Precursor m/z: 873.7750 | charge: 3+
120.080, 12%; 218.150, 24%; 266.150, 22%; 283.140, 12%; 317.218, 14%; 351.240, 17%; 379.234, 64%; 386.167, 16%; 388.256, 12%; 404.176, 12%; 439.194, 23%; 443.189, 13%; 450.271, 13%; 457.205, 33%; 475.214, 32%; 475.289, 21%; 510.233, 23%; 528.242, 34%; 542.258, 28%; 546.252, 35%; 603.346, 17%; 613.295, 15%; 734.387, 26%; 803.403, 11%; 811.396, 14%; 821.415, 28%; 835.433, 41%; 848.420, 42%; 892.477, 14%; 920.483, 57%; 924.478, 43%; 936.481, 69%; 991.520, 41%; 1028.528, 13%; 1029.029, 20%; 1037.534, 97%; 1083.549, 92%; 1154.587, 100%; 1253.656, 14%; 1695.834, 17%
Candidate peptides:
1. AASSSAAPPALPGSSNVAFTTMQSAVAK [confident]
Modifications: none
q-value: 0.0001
Species: Pisum sativum
Measured neutral mass: 2618.303 Da
Stretches of unproven order: A1-S5, P8-A10, P12-N16, A27-K28
Labelled peaks: 120.080 -> Imm-F, 218.150 -> y2, 266.150 -> int. APP, 317.218 -> y3, 379.234 -> int. PPAL, 386.167 -> b5-H2O, 388.256 -> y4, 404.176 -> b5, 443.189 -> int. PGSSN, 457.205 -> b6-H2O, 475.214 -> b6, 475.289 -> y5, 528.242 -> b7-H2O, 542.258 -> int. PGSSNV, 546.252 -> b7, 603.346 -> y6, 734.387 -> y7, 811.396 -> b10, 835.433 -> y8, 848.420 -> y17++, 924.478 -> b11, 936.481 -> y9, 1028.528 -> y21-H2O++, 1029.029 -> y21-NH3++, 1037.534 -> y21++, 1083.549 -> y10, 1154.587 -> y11, 1253.656 -> y12, 1695.834 -> y17

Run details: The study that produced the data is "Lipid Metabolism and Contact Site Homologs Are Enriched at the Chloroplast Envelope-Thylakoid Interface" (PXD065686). Sample species: Lathyrus oleraceus. Peptides were generated by digestion with trypsin. Spectra from Orbitrap Eclipse.